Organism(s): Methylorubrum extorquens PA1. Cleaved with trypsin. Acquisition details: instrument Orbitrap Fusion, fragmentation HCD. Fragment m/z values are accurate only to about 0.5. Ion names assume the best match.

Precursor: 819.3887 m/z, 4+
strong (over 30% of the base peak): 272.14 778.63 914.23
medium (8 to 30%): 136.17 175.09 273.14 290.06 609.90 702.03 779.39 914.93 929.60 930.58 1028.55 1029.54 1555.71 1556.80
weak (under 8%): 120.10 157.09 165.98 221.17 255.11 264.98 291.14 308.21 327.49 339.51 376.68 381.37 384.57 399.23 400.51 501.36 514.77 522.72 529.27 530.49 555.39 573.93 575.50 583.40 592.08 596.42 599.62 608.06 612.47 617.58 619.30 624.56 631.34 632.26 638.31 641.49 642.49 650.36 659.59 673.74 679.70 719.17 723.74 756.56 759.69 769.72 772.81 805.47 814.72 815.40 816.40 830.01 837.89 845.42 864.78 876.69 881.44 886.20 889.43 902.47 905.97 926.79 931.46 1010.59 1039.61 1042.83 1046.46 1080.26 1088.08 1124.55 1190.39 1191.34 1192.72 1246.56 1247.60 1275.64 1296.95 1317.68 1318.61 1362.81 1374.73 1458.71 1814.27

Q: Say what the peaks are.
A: 175.09 = y1 | 272.14 = y2 | 914.23 = y15^2+ | 609.90 = y15^3+ | 929.60 = b8 | 1028.55 = b9 | 914.93 = b17^2+ | 157.09 = y1-H2O | 255.11 = y2-NH3 | 1010.59 = b9-H2O | 1317.68 = b12-H2O | 1555.71 = y27-NH3^2+ or y27-H2O^2+ | 136.17 = imm. Y | 1029.54 = b9 M+1 | 1318.61 = b12-H2O M+1

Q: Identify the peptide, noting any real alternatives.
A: FLHVSTDEVYGSLPPDAFFTEESRYDPR
Match probability: 0.99

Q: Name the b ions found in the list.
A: b8, b9 and b17.